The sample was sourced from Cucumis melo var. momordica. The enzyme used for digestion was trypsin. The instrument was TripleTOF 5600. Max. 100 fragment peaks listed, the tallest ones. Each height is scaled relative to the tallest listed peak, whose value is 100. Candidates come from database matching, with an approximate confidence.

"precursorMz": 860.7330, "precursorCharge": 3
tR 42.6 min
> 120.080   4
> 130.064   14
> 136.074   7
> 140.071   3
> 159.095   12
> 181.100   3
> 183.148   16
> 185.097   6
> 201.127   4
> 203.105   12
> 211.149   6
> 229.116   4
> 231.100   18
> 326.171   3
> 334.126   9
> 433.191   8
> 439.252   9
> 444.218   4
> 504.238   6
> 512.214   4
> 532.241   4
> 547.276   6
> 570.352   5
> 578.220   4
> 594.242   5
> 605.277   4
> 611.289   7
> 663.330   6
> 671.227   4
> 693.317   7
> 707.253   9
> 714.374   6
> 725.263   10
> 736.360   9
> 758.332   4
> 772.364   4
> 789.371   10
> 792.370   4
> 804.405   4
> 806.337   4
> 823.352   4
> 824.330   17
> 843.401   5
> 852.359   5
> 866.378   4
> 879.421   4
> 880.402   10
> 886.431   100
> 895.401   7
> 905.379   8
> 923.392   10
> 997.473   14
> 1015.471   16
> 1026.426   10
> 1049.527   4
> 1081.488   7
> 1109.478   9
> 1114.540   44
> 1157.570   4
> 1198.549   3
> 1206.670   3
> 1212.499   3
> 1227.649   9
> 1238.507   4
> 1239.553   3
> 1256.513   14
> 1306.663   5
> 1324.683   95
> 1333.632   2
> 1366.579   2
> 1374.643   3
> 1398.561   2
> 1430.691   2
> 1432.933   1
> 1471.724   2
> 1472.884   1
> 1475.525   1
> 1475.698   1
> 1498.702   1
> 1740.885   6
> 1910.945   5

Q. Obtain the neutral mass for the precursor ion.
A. Mass (neutral) 2579.177 Da, computed as (m/z − 1.00728) × 3.

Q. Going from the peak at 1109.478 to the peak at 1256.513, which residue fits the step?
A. With a residue mass of 147.035, methionine (M) with oxidation matches the gap of 147.035.

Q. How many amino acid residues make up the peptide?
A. 21 residues in total.

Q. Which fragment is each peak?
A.
mz,ion
203.11,y3^2 +EEK
789.37,y6 +PWT
886.43,y7 +P
1015.47,y8 +E
1114.54,y9 +V
1324.68,y11 +PI
1471.72,y12 +M[Oxidation]
736.36,y12^2
231.10,b2 +TE
725.26,b6
824.33,b7 +V
923.39,b8 +V
1109.48,b9 +W
1256.51,b10 +M[Oxidation]
997.47,y8-18
1306.66,y11-18
707.25,b6-18
905.38,b8-18
1238.51,b10-18
895.40,a8
1081.49,a9
229.12,internal-EV
326.17,internal-VEP
433.19,internal-VWM[Oxidation]
439.25,internal-PIVE
136.07,imm Y
159.10,imm W

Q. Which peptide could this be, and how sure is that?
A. TESDYEVVWM[Oxidation]PIVEPPWTEEK
Estimated confidence: 0.99
Also possible: nothing close

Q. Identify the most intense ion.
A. Peak at m/z 886.431, assigned y7: the last 7 residues (PPWTEEK), charge 1+.

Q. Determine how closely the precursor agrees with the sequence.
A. Since the calculated m/z is 860.7332, the error works out to -0.2 ppm.

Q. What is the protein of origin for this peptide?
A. Protein SIEVE ELEMENT OCCLUSION B (E6C27_scaffold501G001880, A0A5A7V141), residues 381 to 401.